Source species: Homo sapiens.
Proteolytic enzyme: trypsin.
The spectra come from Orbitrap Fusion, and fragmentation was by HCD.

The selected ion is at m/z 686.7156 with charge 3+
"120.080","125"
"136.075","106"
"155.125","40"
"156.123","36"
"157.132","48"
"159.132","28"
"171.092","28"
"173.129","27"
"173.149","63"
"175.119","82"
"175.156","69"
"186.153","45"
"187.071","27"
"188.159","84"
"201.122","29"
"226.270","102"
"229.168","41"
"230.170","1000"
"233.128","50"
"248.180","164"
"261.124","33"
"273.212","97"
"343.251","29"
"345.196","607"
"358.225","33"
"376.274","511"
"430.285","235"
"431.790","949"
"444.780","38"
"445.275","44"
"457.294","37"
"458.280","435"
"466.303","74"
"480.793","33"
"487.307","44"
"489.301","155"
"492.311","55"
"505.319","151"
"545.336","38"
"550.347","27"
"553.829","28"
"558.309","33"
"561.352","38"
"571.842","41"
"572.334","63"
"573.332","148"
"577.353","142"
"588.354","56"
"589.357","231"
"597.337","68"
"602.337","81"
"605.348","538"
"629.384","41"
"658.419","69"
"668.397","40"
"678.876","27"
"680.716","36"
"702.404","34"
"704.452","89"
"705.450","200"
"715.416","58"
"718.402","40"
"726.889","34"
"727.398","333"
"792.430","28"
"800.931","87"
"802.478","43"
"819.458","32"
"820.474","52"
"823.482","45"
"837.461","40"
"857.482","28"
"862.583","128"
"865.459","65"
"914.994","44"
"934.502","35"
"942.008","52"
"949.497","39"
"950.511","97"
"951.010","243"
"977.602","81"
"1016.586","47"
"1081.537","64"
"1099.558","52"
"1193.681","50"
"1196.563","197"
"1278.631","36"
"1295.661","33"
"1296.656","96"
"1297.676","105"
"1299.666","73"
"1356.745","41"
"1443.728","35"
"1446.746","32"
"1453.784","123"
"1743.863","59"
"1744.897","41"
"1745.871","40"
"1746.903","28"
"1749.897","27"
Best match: (tmt)-DIFPYSEN(deam)K(tmt)EK(tmt)
Estimated confidence: 99%
Modifications: a TMT 6/10/11-plex tag on the N-terminus, deamidation on N8, a TMT 6/10/11-plex tag on K9 and a TMT 6/10/11-plex tag on K11; Chemical formula: C86[13C]12H151N16[15N]3O28; Calculated mass: 2057.1290 Da; Share of listed intensity explained: 63%; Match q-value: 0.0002; Protein: PC4 and SFRS1-interacting protein (PSIP1, O75475); Residues: 57-67; Species: Homo sapiens; Measured neutral mass: 2057.125 Da
Peak assignments:
| m/z | ion |
|---|---|
| 120.08 | F immonium |
| 136.08 | Y immonium |
| 230.17 | tag ion |
| 233.13 | int PY-28 |
| 261.12 | int PY |
| 345.20 | b1 |
| 376.27 | y1 |
| 430.29 | a2 |
| 431.79 | y3^2 |
| 458.28 | b2 |
| 480.79 | y4-17^2 |
| 487.31 | y2-18 |
| 489.30 | y4^2 |
| 505.32 | y2 |
| 553.83 | y5^2 |
| 577.35 | a3 |
| 597.34 | y6^2 |
| 602.34 | int EN(deam)K(tmt) |
| 605.35 | b3 |
| 678.88 | y7^2 |
| 680.72 | precursor-18^3 |
| 702.40 | b4 |
| 718.40 | y8-18^2 |
| 727.40 | y8^2 |
| 792.43 | y9-17^2 |
| 800.93 | y9^2 |
| 857.48 | y10^2 |
| 862.58 | y3 |
| 865.46 | b5 |
| 934.50 | b6-18 |
| 977.60 | y4 |
| 1081.54 | b7 |
| 1193.68 | y6 |
| 1196.56 | b8 |
| 1356.75 | y7 |
| 1453.78 | y8 |